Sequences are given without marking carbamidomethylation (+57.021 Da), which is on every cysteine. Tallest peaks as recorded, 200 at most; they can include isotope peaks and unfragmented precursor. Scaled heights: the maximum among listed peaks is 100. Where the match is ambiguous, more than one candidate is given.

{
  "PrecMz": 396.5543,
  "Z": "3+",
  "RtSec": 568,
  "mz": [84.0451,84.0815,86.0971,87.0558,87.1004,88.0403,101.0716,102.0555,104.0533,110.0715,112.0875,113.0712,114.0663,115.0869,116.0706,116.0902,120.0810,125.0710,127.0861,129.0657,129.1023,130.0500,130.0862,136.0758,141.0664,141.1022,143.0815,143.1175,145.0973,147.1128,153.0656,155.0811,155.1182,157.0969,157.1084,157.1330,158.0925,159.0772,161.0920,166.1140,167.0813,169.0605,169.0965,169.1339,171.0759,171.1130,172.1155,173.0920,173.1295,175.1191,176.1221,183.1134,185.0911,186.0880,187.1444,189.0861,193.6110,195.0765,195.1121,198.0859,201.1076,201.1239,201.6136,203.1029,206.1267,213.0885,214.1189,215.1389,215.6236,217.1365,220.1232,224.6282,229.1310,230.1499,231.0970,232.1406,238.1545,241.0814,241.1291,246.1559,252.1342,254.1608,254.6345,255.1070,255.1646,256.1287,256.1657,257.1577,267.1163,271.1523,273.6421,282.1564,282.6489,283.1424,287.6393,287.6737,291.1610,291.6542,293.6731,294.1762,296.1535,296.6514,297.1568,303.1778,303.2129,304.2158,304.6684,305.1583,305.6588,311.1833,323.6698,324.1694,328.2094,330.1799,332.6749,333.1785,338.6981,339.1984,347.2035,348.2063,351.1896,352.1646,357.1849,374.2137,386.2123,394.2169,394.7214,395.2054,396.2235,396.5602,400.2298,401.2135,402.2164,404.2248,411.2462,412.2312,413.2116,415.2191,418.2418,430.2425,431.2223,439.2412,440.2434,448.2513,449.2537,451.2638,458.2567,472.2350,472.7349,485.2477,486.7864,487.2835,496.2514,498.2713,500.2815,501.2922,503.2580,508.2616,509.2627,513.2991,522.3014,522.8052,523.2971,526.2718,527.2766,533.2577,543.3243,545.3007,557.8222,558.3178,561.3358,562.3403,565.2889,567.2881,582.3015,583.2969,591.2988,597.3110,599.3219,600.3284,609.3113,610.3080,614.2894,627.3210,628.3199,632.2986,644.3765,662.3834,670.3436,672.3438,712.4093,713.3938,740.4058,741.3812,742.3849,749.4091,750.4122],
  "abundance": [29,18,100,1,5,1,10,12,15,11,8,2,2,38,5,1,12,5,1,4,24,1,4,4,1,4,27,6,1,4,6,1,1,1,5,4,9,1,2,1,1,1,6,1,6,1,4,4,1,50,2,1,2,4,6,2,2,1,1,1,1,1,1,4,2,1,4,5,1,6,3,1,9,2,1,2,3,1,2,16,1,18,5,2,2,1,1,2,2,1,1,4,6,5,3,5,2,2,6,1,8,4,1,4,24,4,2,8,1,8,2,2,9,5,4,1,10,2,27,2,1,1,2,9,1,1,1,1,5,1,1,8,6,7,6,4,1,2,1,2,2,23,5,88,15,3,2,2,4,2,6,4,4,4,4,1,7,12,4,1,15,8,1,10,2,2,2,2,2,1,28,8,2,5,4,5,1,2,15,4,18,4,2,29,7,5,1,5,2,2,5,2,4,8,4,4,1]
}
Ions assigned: y1 +R 175.1191, y2 +A 246.1559, y3 +T 347.2035, y4 +T 448.2513, y4 2+ 224.6282, y5 +I 561.3358, y6 +T 662.3834, y7 +S 749.4091, b2 +RP 254.1608, b3 +G 311.1833, b4 +Q 439.2412, b4 2+ 220.1232, b5 +S 526.2718, b6 +T 627.3210, b7 +I 740.4058, y1-H2O 157.1084, y1-NH3 158.0925, y2-NH3 229.1310, y3-NH3 330.1799, y4-H2O 430.2425, y4-NH3 431.2223, y4-H2O 2+ 215.6236, y5-H2O 543.3243, y6-H2O 644.3765, b5-H2O 508.2616, b5-H2O 2+ 254.6345, b6-H2O 609.3113, b6-H2O 2+ 305.1583, b10-H2O 2+ 498.2713, a4 411.2462, a6 599.3219, a7 712.4093, int PG-CO 127.0861, int TA-CO 145.0973, int PG 155.0811, int ST-CO 161.0920, int ST-H2O 171.0759, int TA 173.0920, int TT-H2O 185.0911, int GQ 186.0880, int TI-CO 187.1444, int ST 189.0861, int TT 203.1029, int TI 215.1389, int PGQ 283.1424, imm. Q-NH3 84.0451, imm. L/I 86.0971, imm. Q 101.0716, imm. R-NH3 112.0875, imm. L/I M+1 87.1004, y1 M+1 176.1221, b2 M+1 255.1646, b6-H2O 2+ M+1 305.6588, y3 M+1 348.2063, b4 M+1 440.2434, y4 M+1 449.2537, b5-H2O M+1 509.2627, b5 M+1 527.2766, y5 M+1 562.3403, a6 M+1 600.3284, b6 M+1 628.3199, y7 M+1 750.4122
Call: RPGQSTITTAR (confidence 0.99)
PTMs: none; Formula: C48H86N18O17; Monoisotopic mass: 1186.6418 Da; Mass error: -0.6 ppm; Intensity explained: 55%; Protein: Chorismate synthase (aroC, Q1D6K7); Residues: 47-57; Protein's organism: Myxococcus xanthus; Residues the ladder does not order: R1-P2

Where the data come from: The sample was obtained from Myxococcus xanthus DK 1622. Cells lysed in 2% SLS at 95 °C, reduced (TCEP), alkylated (iodoacetamide), acetone precipitated, trypsin digested, C18 desalted; nanoLC C18 120 min gradient on Q Exactive Plus, data-dependent MS/MS, label-free quantification (iBAQ). Recorded for this sample: strain: DK1622 derivative. Enzymatic digestion was performed using trypsin.